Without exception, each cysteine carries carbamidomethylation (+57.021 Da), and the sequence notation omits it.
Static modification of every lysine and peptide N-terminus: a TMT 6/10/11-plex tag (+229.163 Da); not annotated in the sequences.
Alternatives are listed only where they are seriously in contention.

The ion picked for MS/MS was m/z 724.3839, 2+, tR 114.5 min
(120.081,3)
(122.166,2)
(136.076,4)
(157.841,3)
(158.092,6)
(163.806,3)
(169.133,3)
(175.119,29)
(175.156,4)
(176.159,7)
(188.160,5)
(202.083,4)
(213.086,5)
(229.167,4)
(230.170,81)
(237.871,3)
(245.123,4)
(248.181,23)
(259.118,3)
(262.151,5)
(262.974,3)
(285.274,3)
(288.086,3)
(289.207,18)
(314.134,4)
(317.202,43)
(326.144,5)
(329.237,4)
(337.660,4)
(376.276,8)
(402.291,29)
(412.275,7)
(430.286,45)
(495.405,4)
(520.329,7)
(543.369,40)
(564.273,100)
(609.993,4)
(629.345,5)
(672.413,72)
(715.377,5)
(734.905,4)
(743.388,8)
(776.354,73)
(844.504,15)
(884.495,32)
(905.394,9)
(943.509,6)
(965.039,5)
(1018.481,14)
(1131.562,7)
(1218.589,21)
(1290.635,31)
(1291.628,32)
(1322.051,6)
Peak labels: [(175.119, "y1 +R"), (262.151, "y2 +S"), (564.273, "y5 +TSN"), (776.354, "y7 +PD"), (905.394, "y8 +E"), (1018.481, "y9 +L"), (1131.562, "y10 +I"), (317.202, "b1 +S"), (430.286, "b2 +I"), (543.369, "b3 +L"), (672.413, "b4 +E"), (884.495, "b6 +PD"), (158.092, "y1-NH3"), (245.123, "y2-NH3"), (412.275, "b2-H2O"), (289.207, "a1"), (402.291, "a2"), (715.377, "parent-H2O^2+"), (202.083, "int(SN)"), (213.086, "int(PD)"), (314.134, "int(PDT)"), (230.170, "tag ion")]
Rank 1: SILEPDTSNSR
ID confidence: secure, 99%
Modifications: only the fixed ones
Calculated monoisotopic mass: 1446.7517 Da
Precursor error: +1.0 ppm
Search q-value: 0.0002
From protein: NEDD4-like E3 ubiquitin-protein ligase WWP1 (WWP1, Q9H0M0)
Neutral mass: 1446.753 Da
Order taken from the database: P5-D6, T7-N9

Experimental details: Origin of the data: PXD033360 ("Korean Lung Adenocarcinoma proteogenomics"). The sample was prepared from Homo sapiens. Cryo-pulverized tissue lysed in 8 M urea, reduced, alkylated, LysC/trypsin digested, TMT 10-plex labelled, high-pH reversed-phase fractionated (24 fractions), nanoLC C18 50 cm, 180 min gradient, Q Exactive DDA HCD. The sample: material: lung tissue; clinical group: never-smoker lung adenocarcinoma without EGFR or ALK alteration; extract: tryptic peptides, high-pH reversed-phase fraction, global proteome; fraction: 10. Proteolysis was carried out with trypsin. Precursors were fragmented using HCD; instrument: Q Exactive.